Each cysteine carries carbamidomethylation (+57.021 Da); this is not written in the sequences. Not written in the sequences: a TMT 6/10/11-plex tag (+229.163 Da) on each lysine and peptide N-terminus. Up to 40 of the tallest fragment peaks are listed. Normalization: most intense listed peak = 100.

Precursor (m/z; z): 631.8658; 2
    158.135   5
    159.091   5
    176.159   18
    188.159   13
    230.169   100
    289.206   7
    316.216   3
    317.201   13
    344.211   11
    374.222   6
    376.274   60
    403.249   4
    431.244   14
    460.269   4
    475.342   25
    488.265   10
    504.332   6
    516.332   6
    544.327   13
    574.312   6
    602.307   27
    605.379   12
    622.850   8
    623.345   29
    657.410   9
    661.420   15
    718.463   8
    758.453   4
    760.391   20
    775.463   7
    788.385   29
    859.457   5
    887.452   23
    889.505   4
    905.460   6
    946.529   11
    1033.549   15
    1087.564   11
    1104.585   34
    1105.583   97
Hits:
  SGNNWVK (0.99)
Molecular formula: C51[13C]8H93N13[15N]2O15
Calculated mass: 1261.7185 Da
Precursor mass error: -1.1 ppm
Bond coverage: 6 of 6
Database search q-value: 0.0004
Protein: BTB domain-containing protein (NEMVEDRAFT_v1g167625, A7S880)
Protein's organism: Nematostella vectensis
Residues whose order the peaks leave open: none
Ion assignments: 159.091 -> imm(W), 230.169 -> tag ion, 289.206 -> a1, 317.201 -> b1, 374.222 -> b2, 376.274 -> y1, 460.269 -> a3, 475.342 -> y2, 488.265 -> b3, 574.312 -> a4, 602.307 -> b4, 623.345 -> precursor-NH3 2+, 661.420 -> y3, 760.391 -> a5, 775.463 -> y4, 788.385 -> b5, 859.457 -> a6, 887.452 -> b6, 889.505 -> y5, 946.529 -> y6

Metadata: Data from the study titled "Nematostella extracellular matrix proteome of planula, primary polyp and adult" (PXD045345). The sample material stems from Nematostella vectensis. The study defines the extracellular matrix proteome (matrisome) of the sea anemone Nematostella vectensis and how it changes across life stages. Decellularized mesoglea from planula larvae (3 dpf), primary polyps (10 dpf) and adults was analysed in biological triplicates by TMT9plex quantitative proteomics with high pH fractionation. Conditions of this sample: material: decellularized mesoglea (extracellular matrix). Enzymatic digestion was performed using trypsin. Data acquired on Q Exactive.